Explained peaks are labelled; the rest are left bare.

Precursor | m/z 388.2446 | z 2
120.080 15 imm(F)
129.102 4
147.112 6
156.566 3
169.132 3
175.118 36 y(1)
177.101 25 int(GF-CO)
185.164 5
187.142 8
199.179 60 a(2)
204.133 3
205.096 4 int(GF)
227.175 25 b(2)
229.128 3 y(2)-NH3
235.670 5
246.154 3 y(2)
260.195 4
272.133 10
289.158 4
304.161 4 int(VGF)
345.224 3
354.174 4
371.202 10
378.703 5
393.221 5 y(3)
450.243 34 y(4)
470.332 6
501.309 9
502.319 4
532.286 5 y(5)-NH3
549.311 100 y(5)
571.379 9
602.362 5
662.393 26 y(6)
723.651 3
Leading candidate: ILVGFAR
Confidence: confident, 99%
PTMs: none; Calculated mass: 774.4752 Da; Error: -0.7 ppm; Bonds covered: 6 of 6; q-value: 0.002; Source protein: NOmpA Homolog (Drosophila nompA: no mechanoreceptor potential A) (noah-1, Q8T3B7); Organism: Caenorhabditis elegans; Observed mass: 774.475 Da; Stretches of unproven order: none

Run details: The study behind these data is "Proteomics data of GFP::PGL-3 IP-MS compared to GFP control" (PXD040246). Organism: Caenorhabditis elegans. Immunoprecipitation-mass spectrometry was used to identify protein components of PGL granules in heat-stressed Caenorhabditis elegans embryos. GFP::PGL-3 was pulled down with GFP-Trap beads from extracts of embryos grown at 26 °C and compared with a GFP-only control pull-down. Recorded for this sample: material: embryos; treatment: heat stress (26 °C); extract: GFP-Trap immunoprecipitation. The sample was digested using trypsin. Instrument: Orbitrap Exploris 480; fragmentation: HCD.